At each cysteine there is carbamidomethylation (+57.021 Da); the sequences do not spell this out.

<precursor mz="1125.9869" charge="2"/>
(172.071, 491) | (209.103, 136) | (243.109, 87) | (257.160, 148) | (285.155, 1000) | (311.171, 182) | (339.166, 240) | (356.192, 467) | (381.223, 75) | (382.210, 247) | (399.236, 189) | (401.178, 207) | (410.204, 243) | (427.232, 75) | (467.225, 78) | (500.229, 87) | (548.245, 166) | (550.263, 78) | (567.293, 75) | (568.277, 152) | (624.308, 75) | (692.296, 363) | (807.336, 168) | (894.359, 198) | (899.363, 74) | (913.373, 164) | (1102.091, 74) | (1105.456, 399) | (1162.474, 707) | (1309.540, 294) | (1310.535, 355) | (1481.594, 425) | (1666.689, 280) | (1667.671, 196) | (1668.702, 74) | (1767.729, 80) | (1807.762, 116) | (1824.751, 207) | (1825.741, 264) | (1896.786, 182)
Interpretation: NGLAAGTGQGDFGPNSDGSFHASS
ID confidence: 0.99
Calculated monoisotopic mass: 2249.9574 Da | Explained intensity: 83% | Backbone bonds with an ion: 15 of 23 | Protein match: IgG receptor FcRn large subunit p51 (FCGRT, P55899) | Position in protein: 238-261 | Order not shown by the fragments: N1-G2, G8-Q9, G10-D11, P14-N15, G18-S19, H21-S24
What each peak is:
- y4+, 401.178
- y5+, 548.245
- y7+, 692.296
- y8+, 807.336
- y9+, 894.359
- y11+, 1105.456
- y12+, 1162.474
- y13+, 1309.540
- y15+, 1481.594
- y17+, 1666.689
- y18+, 1767.729
- y19+, 1824.751
- b2+, 172.071
- b3+, 285.155
- b4+, 356.192
- b5+, 427.232
- b4-NH3+, 339.166
- b5-NH3+, 410.204
- b6-NH3+, 467.225
- b7-H2O+, 567.293
- b7-NH3+, 568.277
- b8-H2O+, 624.308
- a3+, 257.160
- a5+, 399.236
- internal-HA, 209.103
- internal-GQG, 243.109
- y13+ isotope, 1310.535
- y19+ isotope, 1825.741

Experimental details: The sample was sourced from Homo sapiens. Fragmented by HCD.